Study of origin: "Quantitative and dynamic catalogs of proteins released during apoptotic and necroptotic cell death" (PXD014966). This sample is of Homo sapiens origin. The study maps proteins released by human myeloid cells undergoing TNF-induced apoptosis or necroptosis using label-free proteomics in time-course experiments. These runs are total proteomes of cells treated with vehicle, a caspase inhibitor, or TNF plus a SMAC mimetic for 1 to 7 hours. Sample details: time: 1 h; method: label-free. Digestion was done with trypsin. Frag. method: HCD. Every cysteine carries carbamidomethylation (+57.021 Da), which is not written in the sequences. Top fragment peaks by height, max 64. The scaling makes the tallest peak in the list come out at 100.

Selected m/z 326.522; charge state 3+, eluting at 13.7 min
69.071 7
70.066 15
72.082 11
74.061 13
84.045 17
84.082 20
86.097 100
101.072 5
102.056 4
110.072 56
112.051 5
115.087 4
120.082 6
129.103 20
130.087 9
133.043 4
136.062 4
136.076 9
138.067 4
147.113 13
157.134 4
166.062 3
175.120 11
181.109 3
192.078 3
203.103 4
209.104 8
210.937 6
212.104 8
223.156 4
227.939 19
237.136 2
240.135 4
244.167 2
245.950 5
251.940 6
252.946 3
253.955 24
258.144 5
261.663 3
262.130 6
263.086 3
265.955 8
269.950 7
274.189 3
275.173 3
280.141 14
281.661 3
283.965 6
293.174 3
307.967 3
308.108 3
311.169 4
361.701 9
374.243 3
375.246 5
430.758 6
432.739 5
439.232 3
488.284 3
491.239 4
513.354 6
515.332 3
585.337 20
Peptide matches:
1. IAAHPNVQK, probability 99%
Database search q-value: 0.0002
Protein: Utrophin (UTRN, P46939)
Protein positions: 2197-2205
Organism: Homo sapiens
Measured neutral mass: 976.544 Da
Residues the ladder does not order: none
Peak assignments: {"70.066": "immonium P", "72.082": "immonium V", "74.061": "y1++", "84.045": "immonium Q-NH3", "84.082": "immonium K-NH3", "86.097": "immonium L/I", "101.072": "immonium Q", "110.072": "immonium H", "129.103": "y1-H2O", "130.087": "y1-NH3", "147.113": "y1", "157.134": "a2", "181.109": "internal-AH-CO", "209.104": "internal-AH", "212.104": "internal-PN", "258.144": "y2-NH3", "275.173": "y2", "280.141": "internal-AAH", "293.174": "y5++", "361.701": "y6++", "374.243": "y3", "432.739": "y8++", "439.232": "internal-PNVQ", "488.284": "y4", "585.337": "y5"}